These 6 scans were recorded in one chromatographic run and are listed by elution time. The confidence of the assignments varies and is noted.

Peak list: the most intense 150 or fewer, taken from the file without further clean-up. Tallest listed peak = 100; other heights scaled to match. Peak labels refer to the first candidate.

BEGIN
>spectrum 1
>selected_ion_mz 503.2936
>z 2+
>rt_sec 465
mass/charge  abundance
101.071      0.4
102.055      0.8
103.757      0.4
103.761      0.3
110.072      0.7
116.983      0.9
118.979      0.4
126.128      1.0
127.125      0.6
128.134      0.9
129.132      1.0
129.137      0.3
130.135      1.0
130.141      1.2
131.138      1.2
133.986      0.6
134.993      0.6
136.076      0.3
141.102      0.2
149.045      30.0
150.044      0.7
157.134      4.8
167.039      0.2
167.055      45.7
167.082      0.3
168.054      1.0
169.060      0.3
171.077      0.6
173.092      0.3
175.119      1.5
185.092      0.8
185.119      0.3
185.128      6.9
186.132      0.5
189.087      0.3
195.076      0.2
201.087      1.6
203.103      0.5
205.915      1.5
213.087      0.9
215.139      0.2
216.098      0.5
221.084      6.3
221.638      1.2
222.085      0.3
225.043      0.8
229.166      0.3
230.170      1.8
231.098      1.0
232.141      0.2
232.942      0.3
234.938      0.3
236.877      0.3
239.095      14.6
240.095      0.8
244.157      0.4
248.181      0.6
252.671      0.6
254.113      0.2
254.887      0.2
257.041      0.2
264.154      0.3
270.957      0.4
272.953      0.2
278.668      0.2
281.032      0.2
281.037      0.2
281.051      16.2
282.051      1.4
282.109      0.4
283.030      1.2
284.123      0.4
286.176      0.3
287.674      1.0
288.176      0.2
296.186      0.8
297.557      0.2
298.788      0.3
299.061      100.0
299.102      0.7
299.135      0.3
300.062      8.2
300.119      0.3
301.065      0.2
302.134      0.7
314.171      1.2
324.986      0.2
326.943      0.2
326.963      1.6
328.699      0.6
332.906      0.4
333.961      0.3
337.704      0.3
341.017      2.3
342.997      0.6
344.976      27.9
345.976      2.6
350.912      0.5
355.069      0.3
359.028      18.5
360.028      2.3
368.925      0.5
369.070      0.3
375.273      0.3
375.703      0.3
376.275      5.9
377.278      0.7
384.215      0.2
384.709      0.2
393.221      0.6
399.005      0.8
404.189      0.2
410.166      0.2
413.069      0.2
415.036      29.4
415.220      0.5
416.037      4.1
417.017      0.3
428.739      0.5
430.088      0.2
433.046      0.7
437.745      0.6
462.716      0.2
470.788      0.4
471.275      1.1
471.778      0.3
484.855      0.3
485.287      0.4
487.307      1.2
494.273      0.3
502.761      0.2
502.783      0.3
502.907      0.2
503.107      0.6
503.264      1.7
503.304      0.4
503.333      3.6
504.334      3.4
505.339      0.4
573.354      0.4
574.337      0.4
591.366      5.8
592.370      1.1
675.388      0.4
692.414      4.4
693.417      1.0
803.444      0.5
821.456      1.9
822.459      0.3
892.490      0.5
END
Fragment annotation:
ion	m/z
imm. Q	101.071
imm. E	102.055
reporter ion	126.128
reporter ion	127.125
reporter ion	128.134
reporter ion	129.132
reporter ion	129.137
reporter ion	130.135
reporter ion	130.141
reporter ion	131.138
a2+	157.134
b2+	185.128
b2+ iso1	186.132
intact tag	230.170
a3+	286.176
b3+	314.171
y4-H2O++	337.704
y1+	376.275
y1+ iso1	377.278
b4+	415.220
y6-H2O++	437.745
y2-NH3+	487.307
y3-H2O+	573.354
y3-NH3+	574.337
y3+	591.366
y3+ iso1	592.370
y4-NH3+	675.388
y4+	692.414
y4+ iso1	693.417
y5-H2O+	803.444
y5+	821.456
y5+ iso1	822.459
y6+	892.490
Sequence: LAETSQK[TMT6plex]
Certainty: 70%

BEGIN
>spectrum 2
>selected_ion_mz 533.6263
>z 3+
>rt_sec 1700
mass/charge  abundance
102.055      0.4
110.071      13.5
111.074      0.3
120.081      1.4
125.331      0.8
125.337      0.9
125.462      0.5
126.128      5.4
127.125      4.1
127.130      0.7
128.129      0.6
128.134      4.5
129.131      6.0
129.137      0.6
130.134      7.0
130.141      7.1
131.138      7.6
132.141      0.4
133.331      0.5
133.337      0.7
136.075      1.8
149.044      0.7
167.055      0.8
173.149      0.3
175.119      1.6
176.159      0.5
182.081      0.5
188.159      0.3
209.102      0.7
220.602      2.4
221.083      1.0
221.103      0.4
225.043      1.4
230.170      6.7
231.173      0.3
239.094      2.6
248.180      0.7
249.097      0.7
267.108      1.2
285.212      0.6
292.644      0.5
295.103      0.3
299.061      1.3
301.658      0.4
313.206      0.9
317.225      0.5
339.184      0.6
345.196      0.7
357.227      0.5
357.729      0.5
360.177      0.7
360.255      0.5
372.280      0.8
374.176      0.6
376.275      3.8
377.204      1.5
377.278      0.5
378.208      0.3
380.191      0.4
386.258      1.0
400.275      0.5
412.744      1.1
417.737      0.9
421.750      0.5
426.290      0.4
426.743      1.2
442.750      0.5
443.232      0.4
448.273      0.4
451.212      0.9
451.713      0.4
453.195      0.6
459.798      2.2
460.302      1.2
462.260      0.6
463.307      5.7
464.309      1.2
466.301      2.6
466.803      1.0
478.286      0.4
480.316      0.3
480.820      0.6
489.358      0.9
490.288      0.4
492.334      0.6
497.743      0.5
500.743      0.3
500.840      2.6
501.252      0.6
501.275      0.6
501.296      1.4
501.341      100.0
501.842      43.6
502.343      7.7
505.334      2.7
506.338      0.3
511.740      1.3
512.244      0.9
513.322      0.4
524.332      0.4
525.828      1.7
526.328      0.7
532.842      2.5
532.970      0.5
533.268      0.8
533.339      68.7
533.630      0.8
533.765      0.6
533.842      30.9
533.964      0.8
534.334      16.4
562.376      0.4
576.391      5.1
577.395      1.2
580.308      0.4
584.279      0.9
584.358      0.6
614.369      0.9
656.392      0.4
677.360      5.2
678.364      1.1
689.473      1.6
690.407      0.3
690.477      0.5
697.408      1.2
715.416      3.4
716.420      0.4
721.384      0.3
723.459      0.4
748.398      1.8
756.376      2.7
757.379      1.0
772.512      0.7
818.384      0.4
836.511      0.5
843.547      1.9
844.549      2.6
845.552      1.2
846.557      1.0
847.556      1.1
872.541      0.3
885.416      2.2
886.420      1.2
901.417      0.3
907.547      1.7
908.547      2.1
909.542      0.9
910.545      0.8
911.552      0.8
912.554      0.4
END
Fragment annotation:
ion	m/z
imm. E	102.055
imm. H	110.071
imm. H iso1	111.074
imm. F	120.081
reporter ion	126.128
reporter ion	127.125
reporter ion	127.130
reporter ion	128.129
reporter ion	128.134
reporter ion	129.131
reporter ion	129.137
reporter ion	130.134
reporter ion	130.141
reporter ion	131.138
reporter ion iso1	132.141
imm. Y	136.075
intact tag	230.170
intact tag iso1	231.173
y4++	357.227
y4++ iso1	357.729
y1+	376.275
y1+ iso1	377.278
y5-H2O++	412.744
y5++	421.750
y2+	463.307
y2+ iso1	464.309
b2+	478.286
b6++	511.740
b6++ iso1	512.244
y3+	576.391
y3+ iso1	577.395
b4+	756.376
b4+ iso1	757.379
b5+	885.416
b5+ iso1	886.420
Sequence: [TMT6plex]-FTYDEHLSK[TMT6plex] selected as M+1
Certainty: 80%

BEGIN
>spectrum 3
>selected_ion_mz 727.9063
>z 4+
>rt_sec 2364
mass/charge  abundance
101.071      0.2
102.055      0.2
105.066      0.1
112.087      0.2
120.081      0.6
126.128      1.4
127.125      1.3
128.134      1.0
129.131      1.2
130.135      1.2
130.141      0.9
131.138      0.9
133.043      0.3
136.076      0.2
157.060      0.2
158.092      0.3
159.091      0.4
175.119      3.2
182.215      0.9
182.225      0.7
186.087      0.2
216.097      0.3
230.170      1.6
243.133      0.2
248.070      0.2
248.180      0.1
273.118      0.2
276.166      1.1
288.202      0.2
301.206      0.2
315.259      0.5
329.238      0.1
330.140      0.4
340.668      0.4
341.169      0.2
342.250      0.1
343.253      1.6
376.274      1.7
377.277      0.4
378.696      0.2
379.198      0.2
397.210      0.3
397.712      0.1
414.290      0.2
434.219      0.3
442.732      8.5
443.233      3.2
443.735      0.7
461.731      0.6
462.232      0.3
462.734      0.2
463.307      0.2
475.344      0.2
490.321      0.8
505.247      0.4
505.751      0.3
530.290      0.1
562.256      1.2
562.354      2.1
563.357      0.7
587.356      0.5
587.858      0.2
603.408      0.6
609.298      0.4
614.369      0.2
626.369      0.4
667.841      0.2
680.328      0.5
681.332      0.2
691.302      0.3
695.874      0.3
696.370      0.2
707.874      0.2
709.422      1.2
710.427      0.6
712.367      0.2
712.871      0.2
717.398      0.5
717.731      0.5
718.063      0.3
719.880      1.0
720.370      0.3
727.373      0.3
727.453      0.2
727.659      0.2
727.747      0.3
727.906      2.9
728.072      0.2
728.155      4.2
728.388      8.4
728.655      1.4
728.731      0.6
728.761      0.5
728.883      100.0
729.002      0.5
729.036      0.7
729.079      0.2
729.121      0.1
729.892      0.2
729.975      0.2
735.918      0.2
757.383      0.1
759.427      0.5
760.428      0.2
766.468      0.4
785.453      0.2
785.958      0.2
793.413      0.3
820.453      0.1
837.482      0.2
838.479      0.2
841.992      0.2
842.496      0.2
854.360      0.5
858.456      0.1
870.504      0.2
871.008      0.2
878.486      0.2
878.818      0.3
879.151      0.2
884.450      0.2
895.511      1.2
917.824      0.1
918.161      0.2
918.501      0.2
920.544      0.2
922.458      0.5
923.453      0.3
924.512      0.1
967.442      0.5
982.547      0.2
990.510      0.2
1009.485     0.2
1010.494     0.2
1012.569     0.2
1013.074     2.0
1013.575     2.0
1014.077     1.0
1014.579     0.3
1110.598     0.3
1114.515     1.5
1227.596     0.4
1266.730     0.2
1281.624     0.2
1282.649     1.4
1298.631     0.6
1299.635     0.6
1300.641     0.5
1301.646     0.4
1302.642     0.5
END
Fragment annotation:
ion	m/z
imm. E	102.055
imm. R-NH3	112.087
reporter ion	126.128
reporter ion	127.125
reporter ion	128.134
reporter ion	129.131
reporter ion	130.135
reporter ion	130.141
reporter ion	131.138
y1-NH3+	158.092
y1+	175.119
intact tag	230.170
y2+	276.166
b1+	301.206
PEAV internal	397.210
b2+	414.290
y7-NH3++	434.219
y7++	442.732
y7++ iso1	443.233
y7++ iso2	443.735
b7++	587.356
b7++ iso1	587.858
PPREE internal	609.298
y18+++	717.398
y18+++ iso1	717.731
y18+++ iso2	718.063
y13++	719.880
parent++++	727.906
parent++++ iso1	728.155
b10++	735.918
b5+	759.427
b5+ iso1	760.428
b11++	785.453
b11++ iso1	785.958
b12++	841.992
b12++ iso1	842.496
b13++	870.504
b13++ iso1	871.008
b21+++	878.486
b21+++ iso1	878.818
b21+++ iso2	879.151
y7+	884.450
b16++	1013.074
b16++ iso1	1013.575
b16++ iso2	1014.077
b16++ iso3	1014.579
Sequence: [TMT6plex]-ALMVDGK[TMT6plex]PEAVLGVADPPREETR
Certainty: 99%

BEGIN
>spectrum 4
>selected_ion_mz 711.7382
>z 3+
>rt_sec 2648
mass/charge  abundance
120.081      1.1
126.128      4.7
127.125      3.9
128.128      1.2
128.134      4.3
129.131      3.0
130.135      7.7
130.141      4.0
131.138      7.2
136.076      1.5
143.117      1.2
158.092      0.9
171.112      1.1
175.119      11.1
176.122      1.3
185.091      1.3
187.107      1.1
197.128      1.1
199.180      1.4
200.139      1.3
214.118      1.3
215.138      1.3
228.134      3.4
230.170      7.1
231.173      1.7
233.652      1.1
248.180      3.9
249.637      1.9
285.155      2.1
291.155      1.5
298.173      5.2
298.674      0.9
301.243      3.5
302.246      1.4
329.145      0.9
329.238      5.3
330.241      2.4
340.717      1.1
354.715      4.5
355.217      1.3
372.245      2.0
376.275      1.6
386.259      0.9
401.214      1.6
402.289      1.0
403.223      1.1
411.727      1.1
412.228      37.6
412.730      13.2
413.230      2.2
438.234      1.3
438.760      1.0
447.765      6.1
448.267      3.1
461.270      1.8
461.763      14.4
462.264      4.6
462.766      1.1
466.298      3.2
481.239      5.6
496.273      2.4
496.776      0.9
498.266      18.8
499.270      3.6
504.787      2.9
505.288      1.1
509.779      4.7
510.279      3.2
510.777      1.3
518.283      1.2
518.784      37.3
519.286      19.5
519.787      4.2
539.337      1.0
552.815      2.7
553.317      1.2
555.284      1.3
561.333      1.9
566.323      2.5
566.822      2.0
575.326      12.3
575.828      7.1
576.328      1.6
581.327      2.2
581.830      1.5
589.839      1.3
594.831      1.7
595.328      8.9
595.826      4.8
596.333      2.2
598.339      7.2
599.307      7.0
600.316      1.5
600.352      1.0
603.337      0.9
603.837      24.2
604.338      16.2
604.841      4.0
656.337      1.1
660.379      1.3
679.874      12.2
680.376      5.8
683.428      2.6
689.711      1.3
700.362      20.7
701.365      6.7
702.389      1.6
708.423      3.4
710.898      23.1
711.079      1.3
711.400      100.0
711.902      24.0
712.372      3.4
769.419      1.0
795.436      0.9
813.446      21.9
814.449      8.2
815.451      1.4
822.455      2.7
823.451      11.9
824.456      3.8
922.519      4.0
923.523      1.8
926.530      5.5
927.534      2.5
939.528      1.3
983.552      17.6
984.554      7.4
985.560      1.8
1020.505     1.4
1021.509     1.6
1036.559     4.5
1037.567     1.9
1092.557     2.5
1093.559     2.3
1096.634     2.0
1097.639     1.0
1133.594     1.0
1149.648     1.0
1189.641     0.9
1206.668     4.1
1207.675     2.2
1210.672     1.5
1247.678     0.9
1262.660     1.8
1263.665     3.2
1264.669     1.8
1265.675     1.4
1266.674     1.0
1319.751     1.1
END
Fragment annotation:
ion	m/z
reporter ion	126.128
reporter ion	127.125
reporter ion	128.128
reporter ion	128.134
reporter ion	129.131
reporter ion	130.135
reporter ion	130.141
reporter ion	131.138
LG-CO internal	143.117
y1-NH3+	158.092
LG internal	171.112
y1+	175.119
y1+ iso1	176.122
IT-H2O internal	197.128
NL-CO internal	200.139
VN internal	214.118
IT internal	215.138
NL internal	228.134
intact tag	230.170
intact tag iso1	231.173
b2++	233.652
y4++	249.637
NLG internal	285.155
y5-H2O++	291.155
b3++	298.173
b3++ iso1	298.674
a1+	301.243
a1+ iso1	302.246
DVN internal	329.145
b1+	329.238
b1+ iso1	330.241
b4++	354.715
b4++ iso1	355.217
y3+	401.214
b5-H2O++	403.223
b5++	412.228
b5++ iso1	412.730
b5++ iso2	413.230
b6++	461.763
b6++ iso1	462.264
b6++ iso2	462.766
b2+	466.298
y4-NH3+	481.239
y4+	498.266
y4+ iso1	499.270
b7-H2O++	509.779
b7-H2O++ iso1	510.279
b7-H2O++ iso2	510.777
b7++	518.784
b7++ iso1	519.286
b7++ iso2	519.787
b8-H2O++	566.323
b8-H2O++ iso1	566.822
b8++	575.326
b8++ iso1	575.828
b8++ iso2	576.328
b9-H2O++	594.831
b9-NH3++	595.328
b9-NH3++ iso1	595.826
b9++	603.837
b9++ iso1	604.338
b9++ iso2	604.841
b10++	660.379
y6+	700.362
y6+ iso1	701.365
b4+	708.423
parent+++	711.400
y7-H2O+	795.436
y7+	813.446
y7+ iso1	814.449
y7+ iso2	815.451
b5+	823.451
b5+ iso1	824.456
b6+	922.519
b6+ iso1	923.523
y8+	926.530
y8+ iso1	927.534
y9+	983.552
y9+ iso1	984.554
y9+ iso2	985.560
b7+	1036.559
b7+ iso1	1037.567
y10+	1096.634
y10+ iso1	1097.639
b8+	1149.648
b9-NH3+	1189.641
b9+	1206.668
b9+ iso1	1207.675
y11+	1210.672
b10+	1319.751
Sequence: [TMT6plex]-VHELDVNLGIITTPPER selected as M+1
Certainty: 99%

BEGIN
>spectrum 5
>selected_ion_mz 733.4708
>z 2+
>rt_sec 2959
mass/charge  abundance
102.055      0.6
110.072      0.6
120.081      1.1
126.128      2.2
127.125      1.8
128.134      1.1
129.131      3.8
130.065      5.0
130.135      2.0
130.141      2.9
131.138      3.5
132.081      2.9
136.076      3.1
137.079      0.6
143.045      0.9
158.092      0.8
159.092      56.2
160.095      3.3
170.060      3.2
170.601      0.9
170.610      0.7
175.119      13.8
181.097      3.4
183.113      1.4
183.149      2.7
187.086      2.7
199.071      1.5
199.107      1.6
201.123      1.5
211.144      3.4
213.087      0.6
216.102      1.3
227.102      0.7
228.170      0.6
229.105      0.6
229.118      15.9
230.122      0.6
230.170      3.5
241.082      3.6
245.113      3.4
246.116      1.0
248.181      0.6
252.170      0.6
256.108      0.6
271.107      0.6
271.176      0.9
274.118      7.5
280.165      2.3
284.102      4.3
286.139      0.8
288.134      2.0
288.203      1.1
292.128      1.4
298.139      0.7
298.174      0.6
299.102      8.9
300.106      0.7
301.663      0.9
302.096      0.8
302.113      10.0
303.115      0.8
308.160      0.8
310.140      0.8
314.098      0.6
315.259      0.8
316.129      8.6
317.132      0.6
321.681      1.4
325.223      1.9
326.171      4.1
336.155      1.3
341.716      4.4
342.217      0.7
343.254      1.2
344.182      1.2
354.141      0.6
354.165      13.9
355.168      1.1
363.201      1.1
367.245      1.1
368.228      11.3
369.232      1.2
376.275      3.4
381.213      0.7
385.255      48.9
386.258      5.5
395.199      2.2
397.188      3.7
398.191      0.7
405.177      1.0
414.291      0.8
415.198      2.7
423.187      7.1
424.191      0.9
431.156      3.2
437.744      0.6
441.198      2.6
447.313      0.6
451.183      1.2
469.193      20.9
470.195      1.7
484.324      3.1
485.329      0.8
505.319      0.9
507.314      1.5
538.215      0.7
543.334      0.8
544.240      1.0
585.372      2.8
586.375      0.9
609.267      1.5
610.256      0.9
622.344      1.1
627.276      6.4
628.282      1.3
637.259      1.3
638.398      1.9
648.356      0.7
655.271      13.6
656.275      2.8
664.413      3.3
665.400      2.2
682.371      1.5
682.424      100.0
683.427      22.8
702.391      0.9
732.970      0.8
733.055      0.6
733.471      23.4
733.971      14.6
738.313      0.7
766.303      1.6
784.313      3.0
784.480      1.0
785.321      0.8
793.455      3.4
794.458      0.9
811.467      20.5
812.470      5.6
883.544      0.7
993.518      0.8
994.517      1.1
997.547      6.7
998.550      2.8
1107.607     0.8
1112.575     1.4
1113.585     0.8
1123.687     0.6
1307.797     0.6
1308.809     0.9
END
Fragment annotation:
ion	m/z
imm. E	102.055
reporter ion	126.128
reporter ion	127.125
reporter ion	128.134
reporter ion	129.131
reporter ion	130.135
reporter ion	130.141
reporter ion	131.138
y1-NH3+	158.092
y1+	175.119
intact tag	230.170
y2-NH3+	271.176
y2+	288.203
a1+	315.259
b1+	343.254
y3-H2O+	367.245
y3-NH3+	368.228
y3-NH3+ iso1	369.232
y3+	385.255
y3+ iso1	386.258
b2+	414.291
y4+	484.324
y4+ iso1	485.329
b3+	543.334
parent++	733.471
parent++ iso1	733.971
b6+	784.480
b7+	883.544
y11+	1123.687
Sequence: [TMT6plex]-LAEAAVVVVPLR
Certainty: 45%

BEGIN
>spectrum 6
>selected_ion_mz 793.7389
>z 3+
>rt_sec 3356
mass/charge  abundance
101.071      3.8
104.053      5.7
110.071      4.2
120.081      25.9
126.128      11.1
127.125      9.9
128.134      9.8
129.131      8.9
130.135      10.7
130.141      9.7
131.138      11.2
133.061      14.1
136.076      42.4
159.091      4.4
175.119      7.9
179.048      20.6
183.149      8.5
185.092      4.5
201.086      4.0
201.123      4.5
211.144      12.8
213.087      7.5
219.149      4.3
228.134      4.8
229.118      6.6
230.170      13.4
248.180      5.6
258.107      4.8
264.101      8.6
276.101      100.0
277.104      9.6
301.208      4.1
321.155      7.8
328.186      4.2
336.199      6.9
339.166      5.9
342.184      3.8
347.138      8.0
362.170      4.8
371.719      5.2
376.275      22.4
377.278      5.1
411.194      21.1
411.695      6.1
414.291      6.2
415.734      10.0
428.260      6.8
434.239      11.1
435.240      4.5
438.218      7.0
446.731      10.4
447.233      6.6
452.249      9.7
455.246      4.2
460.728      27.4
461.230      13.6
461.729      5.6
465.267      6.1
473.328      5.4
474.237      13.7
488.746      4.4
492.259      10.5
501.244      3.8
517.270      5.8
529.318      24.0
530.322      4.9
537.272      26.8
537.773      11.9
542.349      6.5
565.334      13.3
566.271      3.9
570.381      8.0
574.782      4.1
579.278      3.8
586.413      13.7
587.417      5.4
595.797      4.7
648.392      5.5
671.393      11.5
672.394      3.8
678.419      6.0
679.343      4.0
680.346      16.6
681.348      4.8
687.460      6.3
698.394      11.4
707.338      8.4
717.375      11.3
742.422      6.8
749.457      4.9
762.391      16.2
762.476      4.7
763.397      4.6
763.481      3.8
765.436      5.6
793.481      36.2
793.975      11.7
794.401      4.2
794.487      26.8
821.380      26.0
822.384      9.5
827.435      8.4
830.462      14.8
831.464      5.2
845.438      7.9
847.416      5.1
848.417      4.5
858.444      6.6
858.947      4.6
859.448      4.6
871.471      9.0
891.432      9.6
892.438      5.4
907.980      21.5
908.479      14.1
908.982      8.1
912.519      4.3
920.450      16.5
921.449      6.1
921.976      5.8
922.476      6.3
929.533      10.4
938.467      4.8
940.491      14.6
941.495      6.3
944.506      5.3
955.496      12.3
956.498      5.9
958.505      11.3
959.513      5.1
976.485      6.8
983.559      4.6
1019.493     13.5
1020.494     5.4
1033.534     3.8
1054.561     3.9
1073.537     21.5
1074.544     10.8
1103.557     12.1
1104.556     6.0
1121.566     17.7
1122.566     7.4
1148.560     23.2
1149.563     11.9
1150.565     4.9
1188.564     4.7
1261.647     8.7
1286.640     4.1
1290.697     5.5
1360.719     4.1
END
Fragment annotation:
ion	m/z
imm. Q	101.071
imm. M	104.053
reporter ion	126.128
reporter ion	127.125
reporter ion	128.134
reporter ion	129.131
reporter ion	130.135
reporter ion	130.141
reporter ion	131.138
imm. W	159.091
y1+	175.119
intact tag	230.170
y4-CH4SO+	428.260
y4+	492.259
y9-H2O++	501.244
b2+	579.278
a3+	679.343
y7-CH4SO+	698.394
b3+	707.338
y7+	762.391
y7+ iso1	763.397
b4+	821.380
b4+ iso1	822.384
y8-CH4SO+	827.435
y8+	891.432
y8+ iso1	892.438
b5+	920.450
b5+ iso1	921.449
y9-CH4SO+	955.496
y9-CH4SO+ iso1	956.498
y9+	1019.493
y9+ iso1	1020.494
b6+	1033.534
y10-CH4SO+	1054.561
b7+	1148.560
b7+ iso1	1149.563
b7+ iso2	1150.565
b8+	1261.647
b9+	1360.719
Sequence: [TMT6plex]-W[Dioxidation]MQNVLDLVQEGNVGLM[Oxidation]R
Certainty: 35%
Other candidates: [TMT6plex]-WM[Dioxidation]QNVLDLVQEGNVGLM[Oxidation]R [5%]
The peaks do not settle the modification site.

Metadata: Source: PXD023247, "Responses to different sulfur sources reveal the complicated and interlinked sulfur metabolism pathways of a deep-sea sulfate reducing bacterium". Origin (species): Oceanidesulfovibrio marinus. Sample details: run type: fraction series; strain: CS1; material: cells. The peptides come from proteins digested with trypsin. The fragmentation method was HCD, and the measurements were made on Q Exactive Plus.